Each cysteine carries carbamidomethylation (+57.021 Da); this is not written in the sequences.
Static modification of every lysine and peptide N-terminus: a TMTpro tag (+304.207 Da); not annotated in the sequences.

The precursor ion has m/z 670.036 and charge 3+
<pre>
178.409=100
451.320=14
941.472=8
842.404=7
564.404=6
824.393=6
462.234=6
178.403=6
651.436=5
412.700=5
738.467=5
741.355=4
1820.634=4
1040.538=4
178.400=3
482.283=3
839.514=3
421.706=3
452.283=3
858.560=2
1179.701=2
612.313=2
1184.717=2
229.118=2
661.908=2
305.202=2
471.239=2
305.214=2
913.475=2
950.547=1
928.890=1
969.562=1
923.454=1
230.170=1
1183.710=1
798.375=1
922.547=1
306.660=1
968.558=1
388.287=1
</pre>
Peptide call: FCETVVETSSLK
Certainty: 0.99
Alternative assignments: nothing close
Modifications: only the fixed ones
Molecular formula: C76[13C]14H148N16[15N]4O28S
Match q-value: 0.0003
Protein match: 116 kDa U5 small nuclear ribonucleoprotein component (EFTUD2, Q15029)
Observed mass: 2007.086 Da
Explained peaks:
  305.214 intact tag
  451.320 y1
  452.283 b1
  564.404 y2
  612.313 b2
  651.436 y3
  738.467 y4
  741.355 b3
  824.393 b4-H2O
  839.514 y5
  842.404 b4
  913.475 a5
  923.454 b5-H2O
  941.472 b5
  950.547 y6-H2O
  968.558 y6
  1040.538 b6

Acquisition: Material from Homo sapiens was analysed. Sample conditions: strain: HCT116; material: cell lysate; extract: soluble fraction after 48-58 °C heat gradient; multiplexed treatments: water control, O-acetyl-ADP-ribose, ADP-ribose, nicotinamide, NAD, AMP (1 mM each). Digestion protease: trypsin. MS2 spectra: HCD, acquired on Orbitrap Fusion Lumos.